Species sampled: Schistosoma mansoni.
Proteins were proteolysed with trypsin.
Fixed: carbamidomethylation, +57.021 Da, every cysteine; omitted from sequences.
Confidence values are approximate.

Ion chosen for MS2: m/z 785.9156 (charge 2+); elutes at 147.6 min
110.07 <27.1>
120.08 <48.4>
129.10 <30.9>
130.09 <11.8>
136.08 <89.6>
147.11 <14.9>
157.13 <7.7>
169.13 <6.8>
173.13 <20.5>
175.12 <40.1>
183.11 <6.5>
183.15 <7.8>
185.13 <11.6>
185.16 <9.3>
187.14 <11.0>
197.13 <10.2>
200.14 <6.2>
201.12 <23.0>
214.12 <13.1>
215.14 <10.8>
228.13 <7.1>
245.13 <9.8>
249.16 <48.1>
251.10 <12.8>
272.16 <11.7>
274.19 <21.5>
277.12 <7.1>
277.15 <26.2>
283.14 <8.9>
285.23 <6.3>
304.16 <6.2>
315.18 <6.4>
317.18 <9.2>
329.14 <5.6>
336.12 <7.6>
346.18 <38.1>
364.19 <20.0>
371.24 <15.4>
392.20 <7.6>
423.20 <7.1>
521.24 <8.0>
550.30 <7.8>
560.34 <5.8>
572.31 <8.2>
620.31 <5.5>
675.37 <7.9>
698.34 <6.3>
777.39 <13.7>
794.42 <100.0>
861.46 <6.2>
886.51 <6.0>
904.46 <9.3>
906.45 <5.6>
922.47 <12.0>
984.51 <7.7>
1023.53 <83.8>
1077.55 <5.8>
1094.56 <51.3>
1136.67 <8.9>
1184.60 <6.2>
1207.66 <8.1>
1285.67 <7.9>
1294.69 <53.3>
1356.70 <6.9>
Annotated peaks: 175.12 -> y1; 274.19 -> y2; 550.30 -> y4; 794.42 -> y6; 922.47 -> y7; 1023.53 -> y8; 1094.56 -> y9; 1207.66 -> y10; 1294.69 -> y11; 277.15 -> b2; 364.19 -> b3; 346.18 -> b3-H2O; 249.16 -> a2; 157.13 -> int LA-CO; 173.13 -> int SL-CO; 183.11 -> int SL-H2O; 185.13 -> int LA; 201.12 -> int SL; 245.13 -> int PF; 251.10 -> int YS; 272.16 -> int SLA; 277.12 -> int FE; 392.20 -> int PFF; 521.24 -> int PFFE; 620.31 -> int PFFEV; 120.08 -> imm F; 136.08 -> imm Y
Leading candidate: LYSLATQPFFEVR [high, 99%]
Formula: C75H111N17O20
Precursor error: -1.6 ppm
Intensity explained: 69%
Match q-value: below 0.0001
Measured neutral mass: 1569.817 Da
Residues the ladder does not order: L1-Y2, P8-F9, F10-E11